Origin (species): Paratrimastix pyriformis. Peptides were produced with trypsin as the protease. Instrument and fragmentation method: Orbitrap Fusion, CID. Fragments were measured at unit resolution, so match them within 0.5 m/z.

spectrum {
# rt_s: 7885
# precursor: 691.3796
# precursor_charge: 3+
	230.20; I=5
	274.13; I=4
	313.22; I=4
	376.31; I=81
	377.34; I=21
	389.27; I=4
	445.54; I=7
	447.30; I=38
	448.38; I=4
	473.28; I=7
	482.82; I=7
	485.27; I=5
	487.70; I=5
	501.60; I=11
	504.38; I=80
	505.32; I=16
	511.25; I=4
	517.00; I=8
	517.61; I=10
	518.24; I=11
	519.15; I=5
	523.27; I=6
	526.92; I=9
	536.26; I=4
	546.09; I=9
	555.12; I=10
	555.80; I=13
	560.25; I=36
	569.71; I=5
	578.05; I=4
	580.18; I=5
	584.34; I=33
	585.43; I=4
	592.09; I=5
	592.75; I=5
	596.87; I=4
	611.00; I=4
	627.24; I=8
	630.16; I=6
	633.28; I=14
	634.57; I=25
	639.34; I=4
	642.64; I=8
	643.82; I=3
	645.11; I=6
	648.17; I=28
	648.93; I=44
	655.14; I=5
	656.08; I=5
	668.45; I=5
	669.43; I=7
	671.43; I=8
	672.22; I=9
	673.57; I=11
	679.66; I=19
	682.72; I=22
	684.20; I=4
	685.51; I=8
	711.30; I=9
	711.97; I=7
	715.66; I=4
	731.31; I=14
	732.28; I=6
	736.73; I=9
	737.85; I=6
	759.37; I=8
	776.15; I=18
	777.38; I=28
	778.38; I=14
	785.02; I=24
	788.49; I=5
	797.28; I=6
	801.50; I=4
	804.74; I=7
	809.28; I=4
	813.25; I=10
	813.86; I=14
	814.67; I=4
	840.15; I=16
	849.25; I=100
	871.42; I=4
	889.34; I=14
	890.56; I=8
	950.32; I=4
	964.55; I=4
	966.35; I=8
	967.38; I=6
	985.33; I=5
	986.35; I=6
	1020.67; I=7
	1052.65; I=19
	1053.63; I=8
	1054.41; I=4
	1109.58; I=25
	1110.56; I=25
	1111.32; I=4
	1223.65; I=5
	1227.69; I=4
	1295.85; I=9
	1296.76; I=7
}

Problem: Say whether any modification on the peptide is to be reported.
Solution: Yes: a TMT 6/10/11-plex tag on the N-terminus and a TMT 6/10/11-plex tag on K16.

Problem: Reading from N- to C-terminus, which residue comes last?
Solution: Lysine, written K.

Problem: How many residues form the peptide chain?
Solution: The peptide has 16 residues.

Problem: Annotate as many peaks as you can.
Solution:
ion	m/z
y1 +K[TMT6plex]	376.31
y2 +A	447.30
y3 +G	504.38
y4 +E	633.28
y6 +SG	777.38
y8 +GW	1020.67
y10 2+ +TY	642.64
y11 2+ +G	671.43
b3 +[TMT6plex]-LAA	485.27
b4 +V	584.34
b5 +F	731.31
b6 +G	788.49
b7 +T	889.34
b8 +Y	1052.65
b8 2+	526.92
b9 +G	1109.58
b9 2+	555.80
b10 +W	1295.85
b10 2+	648.17
b13 2+ +SGE	785.02
b14 2+ +G	813.86
b15 2+ +A	849.25
y6-H2O	759.37
b12-H2O 2+	711.30
b13-H2O 2+	776.15
b15-H2O 2+	840.15
y1 isotope	377.34
y2 isotope	448.38
y3 isotope	505.32
b4 isotope	585.43
b5 isotope	732.28
y6 isotope	778.38
b8 isotope	1053.63
b10 isotope	1296.76

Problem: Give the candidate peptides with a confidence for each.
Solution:
- [TMT6plex]-LAAVFGTYGWSGEGAK[TMT6plex], very strong

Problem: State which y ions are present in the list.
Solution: y1, y2, y3, y4, y6, y8, y10 and y11.

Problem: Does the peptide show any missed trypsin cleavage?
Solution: None.

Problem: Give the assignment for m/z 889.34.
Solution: That's b7 at m/z 889.34, in other words the first 7 residues (LAAVFGT), charge 1+.